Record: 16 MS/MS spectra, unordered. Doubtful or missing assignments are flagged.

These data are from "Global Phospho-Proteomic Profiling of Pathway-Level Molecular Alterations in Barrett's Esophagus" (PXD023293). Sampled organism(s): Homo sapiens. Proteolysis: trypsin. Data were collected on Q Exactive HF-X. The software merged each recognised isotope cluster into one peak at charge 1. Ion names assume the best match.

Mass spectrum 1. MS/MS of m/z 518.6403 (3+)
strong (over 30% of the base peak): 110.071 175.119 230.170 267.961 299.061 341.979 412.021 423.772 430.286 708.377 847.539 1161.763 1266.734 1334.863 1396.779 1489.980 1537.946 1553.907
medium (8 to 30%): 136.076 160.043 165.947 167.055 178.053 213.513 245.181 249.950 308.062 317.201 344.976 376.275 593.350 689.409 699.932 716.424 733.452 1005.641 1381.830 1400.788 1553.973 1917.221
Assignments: 136.076 immonium Y; 175.119 y1; 230.170 whole tag; 317.201 b1; 423.772 y6^2; 430.286 b2; 593.350 b3; 708.377 b4; 716.424 y5-NH3; 733.452 y5; 1553.907 precursor
Sequence: (tmt)-SLYN(deam)LGGSK(tmt)R - near certain
Chemical formula: C63[13C]8H118N16[15N]2O20
Monoisotopic mass: 1552.8979 Da
Share of listed intensity explained: 35%
Source protein: Keratin, type II cytoskeletal 5 (KRT5, P13647)
Species: Homo sapiens
Precursor neutral mass: 1552.899 Da

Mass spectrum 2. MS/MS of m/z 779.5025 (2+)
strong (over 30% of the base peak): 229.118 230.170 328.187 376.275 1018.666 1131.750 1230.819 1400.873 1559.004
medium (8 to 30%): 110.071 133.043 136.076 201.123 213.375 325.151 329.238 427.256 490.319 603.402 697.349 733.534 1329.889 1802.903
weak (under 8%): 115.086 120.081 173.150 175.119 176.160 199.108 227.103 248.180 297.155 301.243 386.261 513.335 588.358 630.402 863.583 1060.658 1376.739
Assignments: 201.123 a2; 229.118 b2; 230.170 whole tag; 328.187 b3; 376.275 y1; 427.256 b4; 733.534 y2; 1018.666 y5; 1131.750 y6; 1230.819 y7; 1329.889 y8
Sequence: DIVVLGVEK(tmt)K(tmt) - near certain
Chemical formula: C66[13C]8H130N14[15N]2O19
Monoisotopic mass: 1556.9907 Da
Share of listed intensity explained: 61%
Source protein: Proteasome subunit alpha type-7 (PSMA7, O14818)
Species: Homo sapiens
Precursor neutral mass: 1556.990 Da

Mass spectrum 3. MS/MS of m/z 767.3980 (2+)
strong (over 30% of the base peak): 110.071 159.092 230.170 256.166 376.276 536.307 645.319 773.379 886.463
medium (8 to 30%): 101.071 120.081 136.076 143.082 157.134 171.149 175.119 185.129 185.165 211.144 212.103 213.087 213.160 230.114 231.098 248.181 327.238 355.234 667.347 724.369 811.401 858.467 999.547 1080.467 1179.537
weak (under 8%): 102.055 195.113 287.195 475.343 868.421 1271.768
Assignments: 101.071 immonium Q; 102.055 y1-H2O; 159.092 immonium W; 230.114 y2-H2O; 230.170 whole tag; 231.098 y2-NH3; 287.195 b1; 355.234 internal-QLI; 645.319 b4; 773.379 b5; 858.467 a6; 886.463 b6; 999.547 b7
Sequence: (tmt)-GWGDQLIWTQT - near certain
Chemical formula: C68[13C]4H105N16[15N]O20
Monoisotopic mass: 1532.7826 Da
Share of listed intensity explained: 41%
Source protein: Anterior gradient protein 2 homolog (AGR2, O95994)
Species: Homo sapiens
Precursor neutral mass: 1532.781 Da
Cleavage: one end was not made by the enzyme

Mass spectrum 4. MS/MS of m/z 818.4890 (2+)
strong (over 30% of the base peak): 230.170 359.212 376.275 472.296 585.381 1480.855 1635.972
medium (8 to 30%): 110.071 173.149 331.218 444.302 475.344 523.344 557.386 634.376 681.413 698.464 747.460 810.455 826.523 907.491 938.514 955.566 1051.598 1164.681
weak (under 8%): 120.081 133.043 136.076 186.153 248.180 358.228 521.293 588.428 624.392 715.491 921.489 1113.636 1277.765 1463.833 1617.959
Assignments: 120.081 immonium F; 230.170 whole tag; 331.218 a1; 359.212 b1; 376.275 y1; 444.302 a2; 472.296 b2; 523.344 y2; 557.386 a3; 585.381 b3; 624.392 y3; 681.413 y4; 698.464 b4; 810.455 y5; 826.523 b5; 921.489 y6-NH3; 938.514 y6; 955.566 b6; 1051.598 y7; 1113.636 b8; 1164.681 y8; 1277.765 y9; 1635.972 precursor
Sequence: (tmt)-ELILQEGTFK(tmt) - near certain
Chemical formula: C70[13C]8H128N14[15N]2O21
Monoisotopic mass: 1634.9649 Da
Share of listed intensity explained: 80%
Source protein: Mucin-5B (MUC5B, Q9HC84)
Species: Homo sapiens
Precursor neutral mass: 1634.963 Da
Cleavage: one end was not made by the enzyme

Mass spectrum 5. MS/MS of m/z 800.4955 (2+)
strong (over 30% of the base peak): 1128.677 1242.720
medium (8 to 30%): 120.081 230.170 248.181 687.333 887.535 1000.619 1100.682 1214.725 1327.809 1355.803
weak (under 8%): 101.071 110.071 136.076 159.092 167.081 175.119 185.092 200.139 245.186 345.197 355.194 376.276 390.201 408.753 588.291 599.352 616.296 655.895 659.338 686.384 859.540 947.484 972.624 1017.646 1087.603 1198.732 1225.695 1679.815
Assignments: 101.071 immonium Q; 230.170 whole tag; 245.186 y2; 345.197 b1; 859.540 a4; 887.535 b4; 972.624 a5; 1000.619 b5; 1100.682 a6; 1128.677 b6; 1214.725 a7; 1225.695 b7-NH3; 1242.720 b7; 1327.809 a8; 1355.803 b8
Sequence: (tmt)-DK(tmt)NALQNIIL - near certain
Chemical formula: C66[13C]8H128N16[15N]2O20
Monoisotopic mass: 1598.9761 Da
Share of listed intensity explained: 68%
Source protein: Periostin (POSTN, Q15063)
Species: Homo sapiens
Precursor neutral mass: 1598.976 Da
Cleavage: one end was not made by the enzyme

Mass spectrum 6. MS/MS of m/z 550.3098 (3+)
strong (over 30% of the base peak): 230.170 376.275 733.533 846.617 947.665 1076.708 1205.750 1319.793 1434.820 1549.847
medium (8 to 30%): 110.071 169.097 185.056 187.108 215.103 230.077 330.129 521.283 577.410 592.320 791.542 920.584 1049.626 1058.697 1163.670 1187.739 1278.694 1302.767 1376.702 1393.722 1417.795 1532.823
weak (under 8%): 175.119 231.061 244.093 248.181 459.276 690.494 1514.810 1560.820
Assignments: 187.108 a2; 215.103 b2; 230.077 internal-DN; 230.170 whole tag; 231.061 internal-DD; 244.093 internal-NE; 330.129 b3; 376.275 y1; 733.533 y2; 846.617 y3; 947.665 y4; 1058.697 y5-H2O; 1076.708 y5; 1187.739 y6-H2O; 1205.750 y6; 1302.767 y7-NH3; 1319.793 y7; 1417.795 y8-NH3; 1434.820 y8; 1532.823 y9-NH3; 1549.847 y9
Sequence: VDDNEETIK(tmt)K(tmt) - near certain
Chemical formula: C65[13C]8H123N15[15N]2O25
Monoisotopic mass: 1647.9085 Da
Share of listed intensity explained: 78%
Source protein: Adenylate kinase isoenzyme 1 (AK1, P00568)
Species: Homo sapiens
Precursor neutral mass: 1647.908 Da

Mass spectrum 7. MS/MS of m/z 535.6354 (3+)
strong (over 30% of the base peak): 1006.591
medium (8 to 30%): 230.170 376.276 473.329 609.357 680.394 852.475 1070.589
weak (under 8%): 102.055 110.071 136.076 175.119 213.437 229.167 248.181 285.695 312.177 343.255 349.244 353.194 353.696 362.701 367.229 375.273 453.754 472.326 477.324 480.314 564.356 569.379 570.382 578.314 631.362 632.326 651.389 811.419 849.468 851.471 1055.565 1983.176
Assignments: 102.055 immonium E; 110.071 immonium H; 230.170 whole tag; 343.255 b1; 376.276 y1; 453.754 y6-H2O^2; 477.324 y2; 480.314 b2; 564.356 y3; 609.357 b3; 651.389 y4; 680.394 b4; 811.419 y5
Sequence: (tmt)-LHEAIC(cam)SSTK(tmt) at M+1 - near certain
Chemical formula: C63[13C]8H120N16[15N]2O21S
Monoisotopic mass: 1602.8805 Da
Share of listed intensity explained: 32%
Source protein: E3 ubiquitin-protein ligase RNF213 (RNF213, Q63HN8)
Species: Homo sapiens
Precursor neutral mass: 1603.884 Da (M+1 peak)

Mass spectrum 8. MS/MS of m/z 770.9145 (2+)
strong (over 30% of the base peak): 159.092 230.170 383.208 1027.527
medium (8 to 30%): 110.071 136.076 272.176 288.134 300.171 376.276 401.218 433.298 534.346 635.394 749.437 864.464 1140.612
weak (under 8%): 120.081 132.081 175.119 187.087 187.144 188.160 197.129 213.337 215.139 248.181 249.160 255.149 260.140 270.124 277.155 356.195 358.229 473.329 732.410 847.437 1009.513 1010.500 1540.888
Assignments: 136.076 immonium Y; 159.092 immonium W; 187.144 a2; 197.129 b2-H2O; 215.139 b2; 230.170 whole tag; 249.160 internal-LY-CO; 260.140 internal-TW-CO; 270.124 internal-TW-H2O; 272.176 internal-WL-CO; 277.155 internal-LY; 288.134 internal-TW; 300.171 internal-WL; 376.276 y1; 383.208 b3-H2O; 401.218 b3; 433.298 y2; 534.346 y3; 635.394 y4; 732.410 y5-NH3; 749.437 y5; 847.437 y6-NH3; 864.464 y6; 1009.513 y7-H2O; 1010.500 y7-NH3; 1027.527 y7; 1140.612 y8
Sequence: ITWLYDNTTGK(tmt) - near certain
Chemical formula: C68[13C]4H110N15[15N]O21
Monoisotopic mass: 1539.8136 Da
Share of listed intensity explained: 89%
Source protein: Protein-glutamine gamma-glutamyltransferase E (TGM3, Q08188)
Species: Homo sapiens
Precursor neutral mass: 1539.814 Da

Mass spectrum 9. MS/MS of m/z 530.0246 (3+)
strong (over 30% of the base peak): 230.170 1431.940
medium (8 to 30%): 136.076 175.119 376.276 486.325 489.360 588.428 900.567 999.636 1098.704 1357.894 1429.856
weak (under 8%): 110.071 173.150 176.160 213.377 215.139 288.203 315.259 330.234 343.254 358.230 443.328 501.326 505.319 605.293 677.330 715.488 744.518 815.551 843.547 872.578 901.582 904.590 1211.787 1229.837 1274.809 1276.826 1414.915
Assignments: 230.170 whole tag; 330.234 a1; 358.230 b1; 376.276 y1; 489.360 y2; 588.428 y3; 715.488 b2; 744.518 y5; 815.551 a3; 843.547 b3; 872.578 y6; 900.567 b4; 999.636 b5; 1098.704 b6; 1211.787 b7; 1229.837 y7
Sequence: (tmt)-QK(tmt)QGVVLK(tmt) at M+1 - near certain
Chemical formula: C64[13C]12H134N15[15N]3O17
Monoisotopic mass: 1586.0488 Da
Share of listed intensity explained: 46%
Source protein: Interferon-induced, double-stranded RNA-activated protein kinase (EIF2AK2, P19525)
Species: Homo sapiens
Precursor neutral mass: 1587.052 Da (M+1 peak)

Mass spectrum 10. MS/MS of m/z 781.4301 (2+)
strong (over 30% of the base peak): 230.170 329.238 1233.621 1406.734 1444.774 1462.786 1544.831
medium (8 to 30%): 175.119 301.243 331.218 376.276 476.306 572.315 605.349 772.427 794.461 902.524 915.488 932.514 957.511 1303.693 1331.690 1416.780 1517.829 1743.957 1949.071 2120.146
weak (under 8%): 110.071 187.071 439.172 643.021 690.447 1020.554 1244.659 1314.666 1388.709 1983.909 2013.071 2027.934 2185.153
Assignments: 230.170 whole tag; 301.243 a1; 329.238 b1; 476.306 b2; 605.349 b3; 772.427 precursor-H2O^2; 915.488 b6-NH3; 932.514 b6; 957.511 y9; 1233.621 y11; 1244.659 b9; 1303.693 a10; 1314.666 b10-NH3; 1331.690 b10; 1416.780 a11; 1444.774 b11
Sequence: (tmt)-VFEGNRPTNSIV - near certain
Chemical formula: C66[13C]4H113N18[15N]O21
Monoisotopic mass: 1560.8463 Da
Share of listed intensity explained: 49%
Source protein: Glucose-6-phosphate isomerase (GPI, P06744)
Species: Homo sapiens
Precursor neutral mass: 1560.846 Da
Cleavage: one end was not made by the enzyme

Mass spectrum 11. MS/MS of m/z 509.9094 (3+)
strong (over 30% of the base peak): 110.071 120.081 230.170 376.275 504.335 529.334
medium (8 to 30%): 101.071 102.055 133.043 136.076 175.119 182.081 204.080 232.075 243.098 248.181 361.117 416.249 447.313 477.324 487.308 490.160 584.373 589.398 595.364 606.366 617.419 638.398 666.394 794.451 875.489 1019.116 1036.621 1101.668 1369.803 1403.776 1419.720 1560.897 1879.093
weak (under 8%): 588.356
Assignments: 101.071 immonium Q; 102.055 immonium E; 120.081 immonium F; 133.043 a1; 204.080 a2; 230.170 whole tag; 232.075 b2; 361.117 b3; 376.275 y1; 487.308 y2-NH3; 490.160 b4; 504.335 y2; 617.419 y3
Sequence: C(cam)AEENC(cam)FIQK(tmt) - near certain
Chemical formula: C61[13C]4H103N16[15N]O21S2
Monoisotopic mass: 1526.7060 Da
Share of listed intensity explained: 48%
Source protein: Complement C3 (C3, P01024)
Species: Homo sapiens
Precursor neutral mass: 1526.706 Da

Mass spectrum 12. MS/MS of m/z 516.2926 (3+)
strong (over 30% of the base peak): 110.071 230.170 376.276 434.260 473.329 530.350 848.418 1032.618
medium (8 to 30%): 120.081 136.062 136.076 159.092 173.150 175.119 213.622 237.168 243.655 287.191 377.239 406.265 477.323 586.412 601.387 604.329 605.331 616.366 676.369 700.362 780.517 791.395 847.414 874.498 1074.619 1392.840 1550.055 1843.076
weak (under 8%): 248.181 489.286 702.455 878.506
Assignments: 120.081 immonium F; 230.170 whole tag; 237.168 y2^2; 287.191 b1; 376.276 y1; 406.265 a2; 434.260 b2; 473.329 y2; 530.350 y3; 601.387 y4; 604.329 b4; 847.414 b7
Sequence: (tmt)-GFP(ox)GADGVAGPK(tmt) - likely
Precursor neutral mass: 1545.856 Da

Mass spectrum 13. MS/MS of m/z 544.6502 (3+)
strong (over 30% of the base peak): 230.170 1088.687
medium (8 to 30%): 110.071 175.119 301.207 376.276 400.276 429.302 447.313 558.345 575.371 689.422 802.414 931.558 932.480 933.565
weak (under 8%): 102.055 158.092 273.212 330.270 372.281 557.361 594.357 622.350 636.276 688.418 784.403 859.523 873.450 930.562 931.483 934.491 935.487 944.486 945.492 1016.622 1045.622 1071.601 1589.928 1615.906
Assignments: 102.055 immonium E; 230.170 whole tag; 330.270 a1; 376.276 y1; 429.302 b2; 447.313 y2; 557.361 y3-H2O; 558.345 b3; 575.371 y3; 784.403 b5-H2O; 802.414 b5; 873.450 b6; 944.486 b7; 945.492 b7 iso1
Sequence: K(tmt)AEEDAALQAK(tmt) - very likely
Chemical formula: C65[13C]8H124N16[15N]2O23
Monoisotopic mass: 1630.9296 Da
Share of listed intensity explained: 39%
Source protein: Treacle protein (TCOF1, Q13428)
Species: Homo sapiens
Precursor neutral mass: 1630.929 Da

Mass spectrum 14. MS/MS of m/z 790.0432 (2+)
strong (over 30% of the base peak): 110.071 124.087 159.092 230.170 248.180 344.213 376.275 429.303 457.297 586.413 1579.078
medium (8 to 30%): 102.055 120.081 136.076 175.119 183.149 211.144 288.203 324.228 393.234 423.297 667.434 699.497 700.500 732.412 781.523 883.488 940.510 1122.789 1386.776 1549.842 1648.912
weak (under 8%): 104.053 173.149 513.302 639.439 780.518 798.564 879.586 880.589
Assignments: 230.170 whole tag; 324.228 internal-IPI; 344.213 b1; 376.275 y1; 423.297 internal-PIIV; 429.303 a2; 457.297 b2; 586.413 y3; 639.439 a4; 667.434 b4; 699.497 y4; 700.500 y4 iso1; 780.518 b5; 781.523 b5 iso1; 798.564 y5; 879.586 b6; 880.589 b6 iso1
Sequence: (tmt)-NIPIIVLPLK(tmt) at M+1 - near certain
Chemical formula: C71[13C]8H138N14[15N]2O16
Monoisotopic mass: 1577.0686 Da
Share of listed intensity explained: 49%
Source protein: Immunoglobulin superfamily member 3 (IGSF3, O75054)
Species: Homo sapiens
Precursor neutral mass: 1578.072 Da (M+1 peak)

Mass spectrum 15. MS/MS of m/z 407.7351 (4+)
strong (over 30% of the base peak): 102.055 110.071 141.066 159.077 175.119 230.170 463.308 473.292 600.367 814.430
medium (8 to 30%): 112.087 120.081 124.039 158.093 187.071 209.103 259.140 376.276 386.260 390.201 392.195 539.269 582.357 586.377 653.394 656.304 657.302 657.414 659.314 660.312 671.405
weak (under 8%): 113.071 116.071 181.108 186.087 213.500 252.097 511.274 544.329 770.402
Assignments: 102.055 immonium E; 110.071 immonium H; 159.077 a2; 187.071 b2; 230.170 whole tag; 376.276 y1; 463.308 y2; 544.329 internal-K(tmt)DA; 582.357 y3-H2O; 586.377 internal-LK(tmt)D; 600.367 y3; 653.394 y4-H2O; 657.414 internal-ALK(tmt)D; 671.405 y4
Sequence: GENALK(tmt)DAHSK(tmt) - near certain
Chemical formula: C64[13C]8H120N18[15N]2O22
Monoisotopic mass: 1626.9095 Da
Share of listed intensity explained: 51%
Source protein: Keratin, type II cytoskeletal 4 (KRT4, P19013)
Species: Homo sapiens
Precursor neutral mass: 1626.911 Da

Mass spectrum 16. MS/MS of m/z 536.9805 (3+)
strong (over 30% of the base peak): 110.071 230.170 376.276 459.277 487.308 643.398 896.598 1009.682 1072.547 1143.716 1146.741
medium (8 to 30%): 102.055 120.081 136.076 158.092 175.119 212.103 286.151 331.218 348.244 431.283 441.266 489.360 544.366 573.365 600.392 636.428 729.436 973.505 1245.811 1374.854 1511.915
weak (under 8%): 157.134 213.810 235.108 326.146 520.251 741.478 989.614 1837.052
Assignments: 102.055 immonium E; 120.081 immonium F; 230.170 whole tag; 376.276 y1; 487.308 b2; 489.360 y2; 600.392 b3; 636.428 y3; 729.436 b4; 973.505 b6
Sequence: K(tmt)ELEEDFIK(tmt) - very likely
Chemical formula: C68[13C]8H123N13[15N]2O22
Monoisotopic mass: 1607.9176 Da
Share of listed intensity explained: 29%
Source protein: Coactosin-like protein (COTL1, Q14019)
Species: Homo sapiens
Precursor neutral mass: 1607.920 Da